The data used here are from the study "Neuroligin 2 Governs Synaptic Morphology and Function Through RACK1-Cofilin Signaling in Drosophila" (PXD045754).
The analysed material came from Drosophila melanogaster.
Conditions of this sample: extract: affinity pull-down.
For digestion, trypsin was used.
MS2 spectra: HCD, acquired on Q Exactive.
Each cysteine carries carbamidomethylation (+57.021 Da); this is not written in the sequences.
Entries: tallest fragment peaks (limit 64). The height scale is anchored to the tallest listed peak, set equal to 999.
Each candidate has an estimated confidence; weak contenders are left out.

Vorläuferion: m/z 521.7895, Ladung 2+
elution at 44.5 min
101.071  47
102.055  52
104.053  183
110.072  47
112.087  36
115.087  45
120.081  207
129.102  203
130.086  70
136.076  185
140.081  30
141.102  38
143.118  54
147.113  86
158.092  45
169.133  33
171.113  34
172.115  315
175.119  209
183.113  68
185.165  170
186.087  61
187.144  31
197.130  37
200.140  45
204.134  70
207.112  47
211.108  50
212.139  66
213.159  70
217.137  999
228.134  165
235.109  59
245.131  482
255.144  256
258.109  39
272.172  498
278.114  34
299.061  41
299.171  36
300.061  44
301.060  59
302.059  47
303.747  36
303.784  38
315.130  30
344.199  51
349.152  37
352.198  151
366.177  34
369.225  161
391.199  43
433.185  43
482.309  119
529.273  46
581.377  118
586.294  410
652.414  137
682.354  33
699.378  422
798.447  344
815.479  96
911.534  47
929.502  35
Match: MLVLGQEPR (high)
Modified residues: none; Elemental formula: C45H79N13O13S; Mass error: +0.3 ppm; Cleavages seen: 7 of 8; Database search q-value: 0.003; Species: Drosophila melanogaster; Peptide ends: one end was not made by the enzyme
Marked peaks:
101.071  47 (imm. Q)
102.055  52 (imm. E)
104.053  183 (imm. M)
110.072  47 (?)
112.087  36 (imm. R-NH3)
115.087  45 (?)
120.081  207 (?)
129.102  203 (?)
130.086  70 (?)
136.076  185 (?)
140.081  30 (?)
141.102  38 (?)
143.118  54 (int(LG-CO))
147.113  86 (?)
158.092  45 (y1-NH3)
169.133  33 (?)
171.113  34 (int(LG))
172.115  315 (?)
175.119  209 (y1)
183.113  68 (?)
185.165  170 (int(LV-CO))
186.087  61 (int(GQ))
187.144  31 (?)
197.130  37 (?)
200.140  45 (?)
204.134  70 (?)
207.112  47 (?)
211.108  50 (?)
212.139  66 (?)
213.159  70 (int(LV))
217.137  999 (a2)
228.134  165 (?)
235.109  59 (?)
245.131  482 (b2)
255.144  256 (y2-NH3)
258.109  39 (int(QE))
272.172  498 (y2)
278.114  34 (?)
299.061  41 (?)
299.171  36 (int(LGQ))
300.061  44 (?)
301.060  59 (?)
302.059  47 (?)
303.747  36 (?)
303.784  38 (?)
315.130  30 (int(GQE))
344.199  51 (b3)
349.152  37 (?)
352.198  151 (?)
366.177  34 (?)
369.225  161 (?)
391.199  43 (?)
433.185  43 (?)
482.309  119 (?)
529.273  46 (y4)
581.377  118 (?)
586.294  410 (y5)
652.414  137 (?)
682.354  33 (y6-NH3)
699.378  422 (y6)
798.447  344 (y7)
815.479  96 (?)
911.534  47 (y8)
929.502  35 (?)